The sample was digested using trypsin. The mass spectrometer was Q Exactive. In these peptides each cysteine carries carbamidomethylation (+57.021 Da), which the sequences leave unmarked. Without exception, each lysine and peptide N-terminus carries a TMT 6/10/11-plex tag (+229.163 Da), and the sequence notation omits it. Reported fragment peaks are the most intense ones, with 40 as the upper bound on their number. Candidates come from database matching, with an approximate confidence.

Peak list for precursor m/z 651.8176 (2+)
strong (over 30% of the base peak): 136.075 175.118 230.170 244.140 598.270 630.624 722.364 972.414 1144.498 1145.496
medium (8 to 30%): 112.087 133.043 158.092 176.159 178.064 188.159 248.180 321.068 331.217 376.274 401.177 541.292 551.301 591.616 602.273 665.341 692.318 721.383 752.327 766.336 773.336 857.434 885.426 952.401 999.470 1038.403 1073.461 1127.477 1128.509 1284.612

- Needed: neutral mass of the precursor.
  1301.621 Da. Working: subtract the proton mass 1.00728 from the m/z, then multiply by 2.

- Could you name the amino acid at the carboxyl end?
  Arginine, R.

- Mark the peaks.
  175.118: y1+ +R
752.327: y7+
972.414: y9+ +GY
331.217: b1+ +T
551.301: b3+ +GY
665.341: b5+ +GG
722.364: b6+ +G
885.426: b7+ +Y
999.470: b8+ +N
1128.509: b9+ +E
158.092: y1-NH3+
401.177: y3-NH3+
857.434: a7+
112.087: immonium R-NH3
136.075: immonium Y
230.170: cleaved tag

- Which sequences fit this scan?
  TGYGGGYNER
Est. probability: 0.99

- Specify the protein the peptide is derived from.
  RanBP2-type domain-containing protein (NEMVEDRAFT_v1g120741, A7SJP8), residues 94 to 103.

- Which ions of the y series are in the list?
  y1, y7 and y9.

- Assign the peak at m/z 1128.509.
  The peak at m/z 1128.509 belongs to b9+, i.e. the first 9 residues (TGYGGGYNE), charge 1+.

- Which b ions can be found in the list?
  b1, b3, b5, b6, b7, b8 and b9.